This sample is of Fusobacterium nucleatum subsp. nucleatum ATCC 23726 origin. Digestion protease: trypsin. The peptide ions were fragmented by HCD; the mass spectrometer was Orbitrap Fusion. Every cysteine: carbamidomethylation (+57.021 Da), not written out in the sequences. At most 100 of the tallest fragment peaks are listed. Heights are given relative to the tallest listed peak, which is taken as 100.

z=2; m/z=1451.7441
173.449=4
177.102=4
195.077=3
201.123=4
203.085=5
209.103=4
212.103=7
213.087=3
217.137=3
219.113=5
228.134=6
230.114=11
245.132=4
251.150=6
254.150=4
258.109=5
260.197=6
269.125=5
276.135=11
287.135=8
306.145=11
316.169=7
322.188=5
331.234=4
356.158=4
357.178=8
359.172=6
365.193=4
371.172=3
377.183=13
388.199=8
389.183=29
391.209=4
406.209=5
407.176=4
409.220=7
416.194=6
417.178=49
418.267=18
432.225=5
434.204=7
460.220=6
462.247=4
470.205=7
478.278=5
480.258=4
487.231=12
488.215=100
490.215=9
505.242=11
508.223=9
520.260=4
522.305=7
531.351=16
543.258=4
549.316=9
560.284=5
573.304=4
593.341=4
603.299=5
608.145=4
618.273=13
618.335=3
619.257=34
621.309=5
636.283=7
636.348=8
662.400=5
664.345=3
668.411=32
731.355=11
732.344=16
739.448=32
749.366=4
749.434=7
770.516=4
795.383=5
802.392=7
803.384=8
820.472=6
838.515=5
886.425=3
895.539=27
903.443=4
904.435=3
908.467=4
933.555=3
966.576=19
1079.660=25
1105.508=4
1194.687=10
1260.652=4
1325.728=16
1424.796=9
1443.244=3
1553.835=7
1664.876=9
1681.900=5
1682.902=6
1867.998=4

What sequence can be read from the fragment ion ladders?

The 2+ precursor at m/z 1451.7441 corresponds to a neutral mass of 2901.474 Da.

From a start of water plus a proton (19.018), the y ions read from the C-terminal end:
y2 260.197: +241.179 = a mass that would fit K + L/I
y3 331.234: +71.037 = A
y4 418.267: +87.033 = S
y5 531.351: +113.084 = L/I
y6 668.411: +137.060 = H
y7 739.448: +71.037 = A
y8 838.515: +99.067 = V
y9 895.539: +57.024 = G
y10 966.576: +71.037 = A
y11 1079.660: +113.084 = L/I
y12 1194.687: +115.027 = D
y13 1325.728: +131.041 = M
y14 1424.796: +99.068 = V
y15 1553.835: +129.039 = E
y16 1681.900: +128.065 = Q
y? 1867.998: +186.098 = a mass that would fit W, or S + V
Step from the last y ion to MH+: 1034.48 = a gap of unknown composition

b ladder as read from the N-terminus, with a proton (1.007) as the base:
b2 230.114: +229.107 = a mass that would fit Q + T
b3 287.135: +57.021 = G
b4 434.204: +147.069 = F
b5 505.242: +71.038 = A
b6 636.283: +131.041 = M
b7 749.366: +113.083 = L/I

b 749.366 plus y 1867.998 differs from the neutral mass plus two protons by 286.12 = a gap of unknown composition

The steps fix (229.107 Da)GFAML(286.12 Da)(186.098 Da)QEVMDLAGVAHLSA(241.179 Da), where a mass stands for residues that they leave open. Mass does not tell L from I, so L stands for either.

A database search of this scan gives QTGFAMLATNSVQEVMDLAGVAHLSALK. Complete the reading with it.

The gap of 229.107 is QT, calculated 229.106.
The gap of 286.12 is ATN, calculated 286.128.
The gap of 186.098 is SV, calculated 186.100.
The gap of 241.179 is LK, calculated 241.179.
Its calculated mass is 2901.473 Da, and the precursor gives 2901.474.

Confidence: 0.99
Interpreted peaks: 260.20 = y2; 331.23 = y3; 418.27 = y4; 531.35 = y5; 668.41 = y6; 739.45 = y7; 838.52 = y8; 895.54 = y9; 966.58 = y10; 1079.66 = y11; 1194.69 = y12; 1325.73 = y13; 1424.80 = y14; 1553.84 = y15; 1681.90 = y16; 1868.00 = y18; 230.11 = b2; 287.14 = b3; 434.20 = b4; 505.24 = b5; 636.28 = b6; 749.37 = b7; 1664.88 = y16-NH3; 212.10 = b2-H2O; 213.09 = b2-NH3; 269.13 = b3-H2O; 416.19 = b4-H2O; 417.18 = b4-NH3; 487.23 = b5-H2O; 488.22 = b5-NH3; 618.27 = b6-H2O; 619.26 = b6-NH3; 731.36 = b7-H2O; 732.34 = b7-NH3; 802.39 = b8-H2O; 803.38 = b8-NH3; 903.44 = b9-H2O; 1105.51 = b11-NH3; 406.21 = a4; 1443.24 = precursor-NH3^2+; 201.12 = internal LS; 203.09 = internal AM; 209.10 = internal AH; 217.14 = internal ML-CO; 219.11 = internal FA; 228.13 = internal VQ; 245.13 = internal ML; 251.15 = internal HL; 258.11 = internal QE; 276.14 = internal GFA; 306.15 = internal TGF; 316.17 = internal AML; 322.19 = internal AHL; 357.18 = internal VQE; 365.19 = internal GVAH; 377.18 = internal TGFA; 407.18 = internal GFAM; 409.22 = internal AHLS; 1682.90 = y16 M+1